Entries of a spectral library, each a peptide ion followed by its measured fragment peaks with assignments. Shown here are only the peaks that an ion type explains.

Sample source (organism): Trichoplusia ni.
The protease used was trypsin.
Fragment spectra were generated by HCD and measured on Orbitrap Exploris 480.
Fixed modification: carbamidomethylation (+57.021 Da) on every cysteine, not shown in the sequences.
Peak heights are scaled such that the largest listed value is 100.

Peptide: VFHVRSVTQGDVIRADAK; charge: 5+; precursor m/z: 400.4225
120.081|45% (Imm-F),
129.102|63% (y1-H2O),
130.086|32% (y1-NH3),
147.113|40% (y1),
187.108|14% (SV internal),
200.139|14% (y2-H2O),
218.149|100% (y2),
219.149|32% (a2),
285.135|18% (FH internal),
337.202|32% (y6++),
363.705|24% (b6++),
384.203|13% (b3),
386.737|36% (y7++),
413.239|15% (b7++),
413.740|16% (b7++ M+1),
444.249|16% (y8++),
454.758|21% (b8-H2O++),
456.256|29% (IRAD internal),
463.763|22% (b8++),
472.759|31% (y9++),
528.277|21% (y10-NH3++),
673.401|11% (y6),
726.402|11% (b6)
ID confidence: confident

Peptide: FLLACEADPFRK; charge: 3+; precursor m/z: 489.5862
120.081|100% (Imm-F),
133.043|14% (Imm-C(cam)),
157.133|11% (LA-CO internal),
185.128|7% (LA internal),
199.180|7% (LL-CO internal),
227.175|5% (LL internal),
232.075|9% (AC internal),
233.164|51% (a2),
261.159|16% (b2),
262.085|6% (CE-CO internal),
274.171|10% (y4++),
290.080|9% (CE internal),
345.159|6% (LAC internal),
361.117|8% (ACE internal),
476.144|7% (CEAD internal),
511.739|18% (y8++),
547.257|12% (y9++),
547.335|67% (y4),
603.800|11% (y10++),
662.362|12% (y5),
733.399|18% (y6),
862.441|20% (y7),
1022.471|15% (y8),
1093.508|10% (y9)
ID confidence: confident